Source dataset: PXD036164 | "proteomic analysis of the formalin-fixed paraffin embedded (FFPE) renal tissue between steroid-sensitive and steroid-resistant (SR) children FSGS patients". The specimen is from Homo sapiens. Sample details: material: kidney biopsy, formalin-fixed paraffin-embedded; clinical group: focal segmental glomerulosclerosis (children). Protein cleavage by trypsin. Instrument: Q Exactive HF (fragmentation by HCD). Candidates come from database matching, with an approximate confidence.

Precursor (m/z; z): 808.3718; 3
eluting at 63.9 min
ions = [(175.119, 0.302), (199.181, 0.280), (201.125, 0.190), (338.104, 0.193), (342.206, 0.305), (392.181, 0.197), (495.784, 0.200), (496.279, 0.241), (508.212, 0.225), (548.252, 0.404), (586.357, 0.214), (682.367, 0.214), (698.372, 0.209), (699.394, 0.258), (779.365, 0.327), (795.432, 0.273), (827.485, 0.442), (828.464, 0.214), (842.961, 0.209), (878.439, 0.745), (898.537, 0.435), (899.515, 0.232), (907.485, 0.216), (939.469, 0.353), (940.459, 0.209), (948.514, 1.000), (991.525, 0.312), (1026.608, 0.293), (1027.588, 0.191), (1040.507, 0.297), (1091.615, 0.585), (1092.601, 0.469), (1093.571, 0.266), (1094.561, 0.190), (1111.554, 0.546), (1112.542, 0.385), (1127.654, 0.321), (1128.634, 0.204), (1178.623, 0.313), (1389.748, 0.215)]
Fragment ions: 338.104: b3+, 508.212: b5+, 939.469: y8+, 1040.507: y9+, 1111.554: y10+
Putative peptide: VSC(+47.98)LGVTDDGM(+15.99)AVATGSWDSFLK - tentative, 40%; other - tentative, 60%
Observed mass: 2422.094 Da